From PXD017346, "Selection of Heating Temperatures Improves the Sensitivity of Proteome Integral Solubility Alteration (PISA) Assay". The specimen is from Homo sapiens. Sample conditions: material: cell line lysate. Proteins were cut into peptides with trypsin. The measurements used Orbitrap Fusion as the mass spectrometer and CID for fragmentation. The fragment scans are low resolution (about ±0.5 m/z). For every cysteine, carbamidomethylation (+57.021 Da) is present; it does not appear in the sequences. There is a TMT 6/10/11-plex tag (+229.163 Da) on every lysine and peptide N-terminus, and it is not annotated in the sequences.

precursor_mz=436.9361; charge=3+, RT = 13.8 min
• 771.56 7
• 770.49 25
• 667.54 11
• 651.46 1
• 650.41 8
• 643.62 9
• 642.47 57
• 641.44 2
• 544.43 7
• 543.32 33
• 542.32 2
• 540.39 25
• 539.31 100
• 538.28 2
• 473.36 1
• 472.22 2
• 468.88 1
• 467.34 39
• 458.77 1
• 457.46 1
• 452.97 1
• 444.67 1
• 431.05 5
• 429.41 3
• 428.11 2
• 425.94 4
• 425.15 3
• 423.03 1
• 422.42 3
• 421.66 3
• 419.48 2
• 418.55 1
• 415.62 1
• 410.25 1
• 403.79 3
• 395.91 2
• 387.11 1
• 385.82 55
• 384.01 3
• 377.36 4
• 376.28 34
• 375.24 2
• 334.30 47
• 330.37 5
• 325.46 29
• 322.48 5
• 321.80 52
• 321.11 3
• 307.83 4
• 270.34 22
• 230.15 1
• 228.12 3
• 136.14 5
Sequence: LEAVQYK (high, 98%)
Mass error: +0.8 ppm
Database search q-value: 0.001
Observed mass: 1307.786 Da
Order not shown by the fragments: L1-E2
Peak annotations:
• 771.56 7 b5+ isotope
• 770.49 25 b5+
• 667.54 11 y3+
• 651.46 1 y3-NH3+ isotope
• 650.41 8 y3-NH3+
• 643.62 9 b4+ isotope
• 642.47 57 b4+
• 641.44 2 ?
• 544.43 7 b3+ isotope
• 543.32 33 b3+
• 542.32 2 ?
• 540.39 25 y2+ isotope
• 539.31 100 y2+
• 538.28 2 ?
• 473.36 1 ?
• 472.22 2 b2+
• 468.88 1 ?
• 467.34 39 b6++
• 458.77 1 ?
• 457.46 1 ?
• 452.97 1 ?
• 444.67 1 ?
• 431.05 5 ?
• 429.41 3 ?
• 428.11 2 ?
• 425.94 4 ?
• 425.15 3 ?
• 423.03 1 ?
• 422.42 3 ?
• 421.66 3 ?
• 419.48 2 ?
• 418.55 1 ?
• 415.62 1 ?
• 410.25 1 ?
• 403.79 3 ?
• 395.91 2 ?
• 387.11 1 ?
• 385.82 55 b5++
• 384.01 3 ?
• 377.36 4 y1+ isotope
• 376.28 34 y1+
• 375.24 2 ?
• 334.30 47 y3++
• 330.37 5 ?
• 325.46 29 ?
• 322.48 5 ?
• 321.80 52 b4++
• 321.11 3 ?
• 307.83 4 ?
• 270.34 22 y2++
• 230.15 1 ?
• 228.12 3 ?
• 136.14 5 immonium Y